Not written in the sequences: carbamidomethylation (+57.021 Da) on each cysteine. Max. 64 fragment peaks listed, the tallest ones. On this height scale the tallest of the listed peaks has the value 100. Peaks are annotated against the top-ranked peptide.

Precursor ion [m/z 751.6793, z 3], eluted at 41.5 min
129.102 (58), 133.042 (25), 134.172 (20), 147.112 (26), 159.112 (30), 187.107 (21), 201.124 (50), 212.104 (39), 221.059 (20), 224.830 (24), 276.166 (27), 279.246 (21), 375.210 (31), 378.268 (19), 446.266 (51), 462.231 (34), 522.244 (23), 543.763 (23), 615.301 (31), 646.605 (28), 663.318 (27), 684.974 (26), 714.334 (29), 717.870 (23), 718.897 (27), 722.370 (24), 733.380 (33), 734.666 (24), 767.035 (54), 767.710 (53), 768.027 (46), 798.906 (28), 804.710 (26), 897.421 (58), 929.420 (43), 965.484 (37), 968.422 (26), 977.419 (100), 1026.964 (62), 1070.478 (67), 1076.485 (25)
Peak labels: 276.166 (y2 +TR); 462.231 (y4 +GE); 722.370 (y6 +FI); 965.484 (y8 +NE); 717.870 (y12++); 897.421 (y15++ +DED); 977.419 (y16++ +C); 1026.964 (y17++ +V); 684.974 (y17+++); 1070.478 (y18++ +S); 201.124 (b2 +IS); 968.422 (y16-H2O++); 929.420 (b8-H2O); 1076.485 (b9-H2O); 159.112 (internal-SV-CO); 187.107 (internal-SV); 133.042 (imm. C(cam))
Candidate sequences:
- ISVCDEDKFGHNEFIGETR | 99%
Mods: only the fixed ones; Formula: C96H145N27O34S; Calculated mass: 2252.0168 Da; Error: -0.3 ppm; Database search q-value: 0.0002; Precursor neutral mass: 2252.016 Da; Order taken from the database: D5-D7, K8-H11, N12-E13, F14-I15, G16-E17, T18-R19

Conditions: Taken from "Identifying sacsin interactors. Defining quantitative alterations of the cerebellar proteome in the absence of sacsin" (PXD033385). The study covers Homo sapiens and Mus musculus. Mouse cerebellum lysed in 8 M urea, in-solution trypsin digestion, label-free nLC-ESI-MS/MS on Orbitrap Exploris 480; sacsin immunoprecipitation eluates from differentiated SH-SY5Y cells analysed on Q Exactive HF. Experimental condition: strain: C57BL/6; material: cerebellum; genotype: Sacs knockout; extract: whole tissue lysate (8 M urea); method: Orbitrap Exploris 480. Enzymatic digestion was performed using trypsin. Frag. method: HCD.